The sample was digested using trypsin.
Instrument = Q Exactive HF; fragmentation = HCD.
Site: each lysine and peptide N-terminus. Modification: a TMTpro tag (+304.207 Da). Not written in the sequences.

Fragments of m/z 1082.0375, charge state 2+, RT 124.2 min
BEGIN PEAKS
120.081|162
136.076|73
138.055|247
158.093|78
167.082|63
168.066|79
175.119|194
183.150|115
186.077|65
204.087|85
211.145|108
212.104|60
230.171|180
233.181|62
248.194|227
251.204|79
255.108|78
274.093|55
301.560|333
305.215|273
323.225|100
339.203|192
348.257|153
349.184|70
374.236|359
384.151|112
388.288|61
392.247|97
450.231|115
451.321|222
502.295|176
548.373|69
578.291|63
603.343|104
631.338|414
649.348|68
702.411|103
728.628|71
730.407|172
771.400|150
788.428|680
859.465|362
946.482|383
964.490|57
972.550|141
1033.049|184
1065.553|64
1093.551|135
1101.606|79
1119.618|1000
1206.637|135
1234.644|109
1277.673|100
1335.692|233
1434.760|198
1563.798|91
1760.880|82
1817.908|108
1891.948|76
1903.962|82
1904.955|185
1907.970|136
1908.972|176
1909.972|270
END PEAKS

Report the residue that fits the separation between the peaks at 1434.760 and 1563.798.
The gap equals 129.038 and corresponds to glutamate (E), which has a residue mass of 129.043.

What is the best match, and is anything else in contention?
S[Phospho]QEVTDFLAPLQTSSR - 0.99

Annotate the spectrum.
1119.618 = y_10; 788.428 = y_7; 631.338 = b_3-H3PO4; 946.482 = b_6-H3PO4; 859.465 = y_8; 305.215 = cleaved tag; 1335.692 = y_12; 1434.760 = y_13; 175.119 = y_1; 339.203 = internal PLQ; 1033.049 = precursor-H3PO4++; 502.295 = b_2-H3PO4; 730.407 = b_4-H3PO4; 120.081 = Imm-F; 771.400 = y_7-NH3; 972.550 = y_9; 1206.637 = b_8-H3PO4; 1093.551 = b_7-H3PO4; 183.150 = internal PL-CO; 450.231 = y_4; 1234.644 = y_11; 211.145 = internal PL; 1277.673 = b_9-H3PO4; 1563.798 = y_14; 1101.606 = y_10-H2O; 158.093 = y_1-NH3; 349.184 = y_3; 578.291 = y_5

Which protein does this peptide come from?
Protein piccolo (Pclo, Q9QYX7), residues 4016 to 4031.